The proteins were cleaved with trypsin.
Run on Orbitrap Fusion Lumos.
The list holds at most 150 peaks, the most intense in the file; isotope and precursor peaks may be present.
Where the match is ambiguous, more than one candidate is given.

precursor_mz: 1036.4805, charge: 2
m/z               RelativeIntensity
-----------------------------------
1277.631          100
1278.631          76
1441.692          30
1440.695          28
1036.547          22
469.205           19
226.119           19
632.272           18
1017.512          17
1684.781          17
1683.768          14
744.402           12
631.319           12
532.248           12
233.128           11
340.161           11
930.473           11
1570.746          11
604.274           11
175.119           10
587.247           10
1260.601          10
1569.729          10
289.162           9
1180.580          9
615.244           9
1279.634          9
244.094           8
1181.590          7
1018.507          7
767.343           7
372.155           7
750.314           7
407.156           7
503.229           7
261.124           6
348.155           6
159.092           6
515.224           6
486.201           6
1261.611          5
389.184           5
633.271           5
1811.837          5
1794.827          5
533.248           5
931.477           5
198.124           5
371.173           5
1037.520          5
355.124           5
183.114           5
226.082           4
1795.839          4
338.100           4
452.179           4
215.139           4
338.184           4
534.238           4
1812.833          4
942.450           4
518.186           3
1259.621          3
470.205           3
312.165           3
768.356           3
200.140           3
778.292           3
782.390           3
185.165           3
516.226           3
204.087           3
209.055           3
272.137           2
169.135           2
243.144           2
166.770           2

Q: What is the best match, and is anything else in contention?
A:
1. YPQNEYPYSWLVNENR | 0.99

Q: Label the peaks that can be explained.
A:
m/z 1277.631: y10
m/z 1278.631: y10 M+1
m/z 1441.692: y11 M+1
m/z 1440.695: y11
m/z 469.205: internal PQNE
m/z 226.119: internal PQ
m/z 632.272: b5
m/z 1017.512: y8
m/z 1684.781: y13 M+1
m/z 1683.768: y13
m/z 744.402: y6
m/z 631.319: y5
m/z 532.248: y4
m/z 233.128: a2
m/z 340.161: internal PQN
m/z 930.473: y7
m/z 604.274: a5
m/z 175.119: y1
m/z 1260.601: y10-17
m/z 1569.729: y12
m/z 289.162: y2
m/z 1180.580: y9
m/z 615.244: b5-17
m/z 1279.634: y10 M+2
m/z 244.094: internal NE
m/z 1181.590: y9 M+1
m/z 1018.507: y8 M+1
m/z 372.155: b3-17
m/z 407.156: internal NEY
m/z 503.229: b4
m/z 261.124: b2
m/z 348.155: internal PYS
m/z 159.092: imm(W)
m/z 515.224: y4-17
m/z 486.201: b4-17
m/z 1261.611: y10-17 M+1
m/z 389.184: b3
m/z 633.271: b5 M+1
m/z 1811.837: y14
m/z 1794.827: y14-17
m/z 533.248: y4 M+1
m/z 931.477: y7 M+1
m/z 198.124: internal PQ-28
m/z 371.173: b3-18
m/z 226.082: internal NE-18
m/z 1795.839: y14-17 M+1
m/z 534.238: internal PYSW
m/z 1812.833: y14 M+1
m/z 1259.621: y10-18
m/z 470.205: internal PQNE M+1
m/z 516.226: y4-17 M+1
m/z 272.137: y2-17